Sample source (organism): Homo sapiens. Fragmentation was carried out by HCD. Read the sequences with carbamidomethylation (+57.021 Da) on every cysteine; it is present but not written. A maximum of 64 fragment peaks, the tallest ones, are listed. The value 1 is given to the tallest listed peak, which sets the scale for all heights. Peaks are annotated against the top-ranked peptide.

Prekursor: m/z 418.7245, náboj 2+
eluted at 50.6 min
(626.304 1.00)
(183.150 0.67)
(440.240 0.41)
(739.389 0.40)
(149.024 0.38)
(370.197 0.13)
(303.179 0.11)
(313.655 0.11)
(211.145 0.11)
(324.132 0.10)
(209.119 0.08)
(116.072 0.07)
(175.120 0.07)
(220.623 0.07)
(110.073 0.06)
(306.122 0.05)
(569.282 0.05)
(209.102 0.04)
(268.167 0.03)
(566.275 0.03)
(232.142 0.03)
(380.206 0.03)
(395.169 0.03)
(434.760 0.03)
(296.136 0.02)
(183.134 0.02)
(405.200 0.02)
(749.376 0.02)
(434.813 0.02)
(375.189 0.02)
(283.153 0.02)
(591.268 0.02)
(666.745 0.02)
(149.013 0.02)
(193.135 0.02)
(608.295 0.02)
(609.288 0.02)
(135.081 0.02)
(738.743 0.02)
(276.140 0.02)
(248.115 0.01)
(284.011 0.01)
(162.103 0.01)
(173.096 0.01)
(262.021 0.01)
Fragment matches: 110.073: H immonium; 175.120: y1; 183.150: a2; 193.135: b2-H2O; 209.102: internal HA; 211.145: b2; 220.623: y4++; 232.142: y2; 268.167: b3; 276.140: y5-H2O++; 303.179: y3; 306.122: internal GEH-H2O; 313.655: y6++; 324.132: internal GEH; 370.197: y7++; 395.169: internal GEHA; 440.240: y4; 569.282: y5; 608.295: y6-H2O; 626.304: y6; 739.389: y7
Proposed sequence: PLGEHAGR (0.99)
Modifications: none | Theoretical neutral mass: 835.4300 Da | Precursor mass error: +5.3 ppm | Share of listed intensity explained: 79% | Protein: Enhancer of mRNA-decapping protein 3 (EDC3, Q96F86) | Position in protein: 466-473 | Protein's organism: Homo sapiens | Order not shown by the fragments: none